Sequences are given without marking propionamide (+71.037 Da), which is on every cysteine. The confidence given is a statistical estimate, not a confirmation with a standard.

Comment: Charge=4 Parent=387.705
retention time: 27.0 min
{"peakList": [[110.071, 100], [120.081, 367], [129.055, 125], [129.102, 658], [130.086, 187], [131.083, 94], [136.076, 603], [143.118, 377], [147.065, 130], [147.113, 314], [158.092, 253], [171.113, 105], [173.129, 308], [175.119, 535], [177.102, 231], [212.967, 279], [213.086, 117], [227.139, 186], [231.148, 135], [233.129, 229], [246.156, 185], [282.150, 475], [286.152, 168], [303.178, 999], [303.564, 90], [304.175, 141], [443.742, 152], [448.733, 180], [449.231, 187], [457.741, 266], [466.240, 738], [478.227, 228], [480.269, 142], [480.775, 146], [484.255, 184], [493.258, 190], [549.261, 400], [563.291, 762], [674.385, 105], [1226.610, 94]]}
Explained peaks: {"imm(F)": 120.081, "b2++": 129.102, "imm(Y)": 136.076, "y1-NH3": 158.092, "y1": 175.119, "internal PD": 213.086, "y2": 246.156, "y5++": 282.150, "y3-NH3": 286.152, "y3": 303.178, "b8-H2O++": 448.733, "b8-NH3++": 449.231, "b8++": 457.741, "y4": 466.240, "b9-H2O++": 484.255, "b9++": 493.258, "y5": 563.291}
Proposed peptide: KKFPPDNSAPYGAR 0.99
Molecular formula: C70H106N20O20
Calculated mass: 1546.7892 Da
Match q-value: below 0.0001
Residues whose order the peaks leave open: F3-S8

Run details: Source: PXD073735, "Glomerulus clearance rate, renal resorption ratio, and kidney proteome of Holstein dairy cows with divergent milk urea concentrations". In terms of species, the sample is from Bos taurus. Recorded for this sample: strain: German Holstein; material: kidney cortex and medulla; medium: total mixed ration, 15% crude protein. Digestion: trypsin. Note that the instrument was Q Exactive HF.